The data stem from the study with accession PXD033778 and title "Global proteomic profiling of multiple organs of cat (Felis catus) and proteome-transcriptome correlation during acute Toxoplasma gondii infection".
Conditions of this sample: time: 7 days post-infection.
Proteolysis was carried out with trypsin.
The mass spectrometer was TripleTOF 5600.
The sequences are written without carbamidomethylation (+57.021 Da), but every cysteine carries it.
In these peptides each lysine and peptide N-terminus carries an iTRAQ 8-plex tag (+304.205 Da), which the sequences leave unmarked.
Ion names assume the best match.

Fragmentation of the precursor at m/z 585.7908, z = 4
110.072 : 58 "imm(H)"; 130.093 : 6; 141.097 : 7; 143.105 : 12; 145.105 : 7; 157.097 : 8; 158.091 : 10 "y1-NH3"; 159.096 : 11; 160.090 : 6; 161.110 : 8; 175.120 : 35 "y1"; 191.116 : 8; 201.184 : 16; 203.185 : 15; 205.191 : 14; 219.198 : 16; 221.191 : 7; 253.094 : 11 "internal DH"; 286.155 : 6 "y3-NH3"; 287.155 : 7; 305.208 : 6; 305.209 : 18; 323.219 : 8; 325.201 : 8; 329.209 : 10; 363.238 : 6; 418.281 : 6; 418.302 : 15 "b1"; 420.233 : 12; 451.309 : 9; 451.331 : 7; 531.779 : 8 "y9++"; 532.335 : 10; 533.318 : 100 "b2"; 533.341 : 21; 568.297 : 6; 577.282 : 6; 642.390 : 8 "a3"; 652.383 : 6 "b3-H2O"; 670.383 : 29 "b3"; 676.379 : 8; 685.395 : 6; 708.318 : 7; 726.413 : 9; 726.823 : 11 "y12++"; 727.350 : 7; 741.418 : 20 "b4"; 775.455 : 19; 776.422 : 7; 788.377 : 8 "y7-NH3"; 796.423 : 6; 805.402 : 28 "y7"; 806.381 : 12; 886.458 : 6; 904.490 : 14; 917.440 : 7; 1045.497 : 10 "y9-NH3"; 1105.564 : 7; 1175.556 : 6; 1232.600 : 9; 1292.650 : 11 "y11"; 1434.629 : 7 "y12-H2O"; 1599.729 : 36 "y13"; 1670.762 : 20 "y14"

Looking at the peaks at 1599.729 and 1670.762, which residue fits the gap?
The residue mass of alanine (A) is 71.037, which matches the gap of 71.033.

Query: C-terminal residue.
R (arginine).

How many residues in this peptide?
It has 17 residues.

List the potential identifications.
LDHAFCTETRPYNQGAR (confidence 99%)

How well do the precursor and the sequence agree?
Referenced to the computed m/z of 585.7919, the error is -1.8 ppm.

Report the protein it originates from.
Methylthioribose-1-phosphate isomerase (MRI1, A0ABI8AST3), residues 193 to 209.

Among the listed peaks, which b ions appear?
b1, b2, b3 and b4.